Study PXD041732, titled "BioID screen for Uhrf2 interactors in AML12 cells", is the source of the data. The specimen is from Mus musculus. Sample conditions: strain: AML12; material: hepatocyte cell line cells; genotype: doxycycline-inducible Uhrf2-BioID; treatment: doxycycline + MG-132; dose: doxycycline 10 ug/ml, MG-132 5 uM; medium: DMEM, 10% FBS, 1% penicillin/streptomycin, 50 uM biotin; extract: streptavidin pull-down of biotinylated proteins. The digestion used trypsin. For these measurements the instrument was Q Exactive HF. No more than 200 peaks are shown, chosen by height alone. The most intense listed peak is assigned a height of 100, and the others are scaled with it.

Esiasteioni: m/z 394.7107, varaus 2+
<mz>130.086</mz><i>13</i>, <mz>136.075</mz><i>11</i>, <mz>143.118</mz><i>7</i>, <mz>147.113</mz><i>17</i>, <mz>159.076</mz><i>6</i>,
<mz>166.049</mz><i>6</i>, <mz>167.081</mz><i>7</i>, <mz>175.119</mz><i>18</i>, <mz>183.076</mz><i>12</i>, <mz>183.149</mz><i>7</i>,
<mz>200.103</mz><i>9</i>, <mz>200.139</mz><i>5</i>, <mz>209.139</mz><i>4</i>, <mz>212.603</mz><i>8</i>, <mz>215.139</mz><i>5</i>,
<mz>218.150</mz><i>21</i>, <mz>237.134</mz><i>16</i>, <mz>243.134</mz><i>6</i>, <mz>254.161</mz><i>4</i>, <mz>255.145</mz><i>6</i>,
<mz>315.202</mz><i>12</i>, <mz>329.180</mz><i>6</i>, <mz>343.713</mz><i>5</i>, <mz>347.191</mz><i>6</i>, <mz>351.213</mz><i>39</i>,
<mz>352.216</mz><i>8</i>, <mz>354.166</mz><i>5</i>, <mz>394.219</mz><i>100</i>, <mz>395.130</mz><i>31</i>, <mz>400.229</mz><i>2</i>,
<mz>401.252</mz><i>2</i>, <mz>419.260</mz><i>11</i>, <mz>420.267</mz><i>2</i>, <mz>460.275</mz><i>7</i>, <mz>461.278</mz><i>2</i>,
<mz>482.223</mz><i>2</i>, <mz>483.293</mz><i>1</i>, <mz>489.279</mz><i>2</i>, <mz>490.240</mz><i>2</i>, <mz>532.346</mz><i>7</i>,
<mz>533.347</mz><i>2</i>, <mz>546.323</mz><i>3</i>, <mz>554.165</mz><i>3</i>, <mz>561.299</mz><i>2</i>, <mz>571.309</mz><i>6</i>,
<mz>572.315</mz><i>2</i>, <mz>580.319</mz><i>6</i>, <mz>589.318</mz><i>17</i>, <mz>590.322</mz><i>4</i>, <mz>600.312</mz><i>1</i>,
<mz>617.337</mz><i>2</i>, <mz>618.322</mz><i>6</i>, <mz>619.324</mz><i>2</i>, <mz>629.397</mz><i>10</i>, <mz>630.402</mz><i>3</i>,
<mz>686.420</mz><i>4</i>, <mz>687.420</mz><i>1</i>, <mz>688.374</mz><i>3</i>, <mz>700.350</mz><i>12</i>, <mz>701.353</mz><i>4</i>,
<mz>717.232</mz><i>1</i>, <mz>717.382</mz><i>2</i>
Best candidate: AQELEAK, probability 99%
Theoretical neutral mass: 787.4076 Da; Backbone bonds with an ion: 6 of 6; From protein: Surfeit locus protein 6 (Surf6, P70279); Position in protein: 255-261; Measured neutral mass: 787.407 Da; Order not shown by the fragments: none
Identified fragments:
mz,ion
218.15,y2
147.11,y1
589.32,y5
130.09,y1-NH3
183.08,b2-NH3
700.35,y6-NH3
200.10,b2
460.28,y4
329.18,y3-H2O
347.19,y3
571.31,y5-H2O
200.14,y2-H2O
701.35,y6-NH3+i
590.32,y5+i
461.28,y4+i
717.38,y6
572.32,y5-H2O+i
Probably co-isolated: TGPLSGKK/2 at m/z 394.24, with b2 159.08, y4 419.26, y5 532.35, y6 629.40, y7 686.42